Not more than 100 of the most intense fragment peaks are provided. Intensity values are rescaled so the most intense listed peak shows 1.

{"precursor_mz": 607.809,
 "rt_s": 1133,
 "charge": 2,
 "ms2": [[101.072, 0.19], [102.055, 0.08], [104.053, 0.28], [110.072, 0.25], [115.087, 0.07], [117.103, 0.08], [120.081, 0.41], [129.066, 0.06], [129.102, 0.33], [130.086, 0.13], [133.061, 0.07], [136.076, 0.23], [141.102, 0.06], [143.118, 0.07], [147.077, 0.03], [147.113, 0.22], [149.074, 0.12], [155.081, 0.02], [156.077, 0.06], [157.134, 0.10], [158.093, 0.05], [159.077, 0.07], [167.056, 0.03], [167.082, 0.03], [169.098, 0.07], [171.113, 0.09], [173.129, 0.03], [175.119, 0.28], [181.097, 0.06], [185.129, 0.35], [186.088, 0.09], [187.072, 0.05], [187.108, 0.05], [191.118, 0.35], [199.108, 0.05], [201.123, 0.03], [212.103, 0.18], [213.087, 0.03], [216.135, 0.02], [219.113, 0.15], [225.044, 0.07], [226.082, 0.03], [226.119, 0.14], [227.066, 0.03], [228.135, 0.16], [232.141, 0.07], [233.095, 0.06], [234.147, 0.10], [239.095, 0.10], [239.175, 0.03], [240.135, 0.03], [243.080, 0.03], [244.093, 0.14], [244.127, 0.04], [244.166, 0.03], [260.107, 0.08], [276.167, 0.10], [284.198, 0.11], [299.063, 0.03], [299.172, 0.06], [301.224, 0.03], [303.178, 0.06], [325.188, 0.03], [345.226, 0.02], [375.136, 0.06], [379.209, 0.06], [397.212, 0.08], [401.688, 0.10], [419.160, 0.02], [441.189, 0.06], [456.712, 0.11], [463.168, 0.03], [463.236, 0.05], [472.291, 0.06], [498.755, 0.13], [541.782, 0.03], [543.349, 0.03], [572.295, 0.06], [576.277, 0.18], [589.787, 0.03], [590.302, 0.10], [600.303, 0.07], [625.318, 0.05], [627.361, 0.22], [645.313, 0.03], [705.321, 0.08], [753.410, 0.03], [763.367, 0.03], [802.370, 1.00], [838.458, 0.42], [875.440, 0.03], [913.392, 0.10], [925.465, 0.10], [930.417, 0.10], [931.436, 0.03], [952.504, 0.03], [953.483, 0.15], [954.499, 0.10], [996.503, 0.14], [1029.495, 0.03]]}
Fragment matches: 102.055 E immonium; 120.081 F immonium; 129.102 y1-H2O; 130.086 y1-NH3; 136.076 Y immonium; 147.113 y1; 191.118 a2; 216.135 y2-H2O; 219.113 b2; 234.147 y2; 244.093 internal AGD; 397.212 y3; 463.236 y8²⁺; 498.755 y9²⁺; 572.295 y10²⁺; 590.302 b6; 625.318 y5; 753.410 y6; 925.465 y8; 996.503 y9
Top candidate: AFAGDKEVYSK
P(correct): 0.99
Chemical formula: C55H83N13O18
Share of listed intensity explained: 28%
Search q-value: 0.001
Residues the ladder does not order: G4-D5, E7-V8

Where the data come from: Digestion was done with trypsin. The measurements were made on Q Exactive.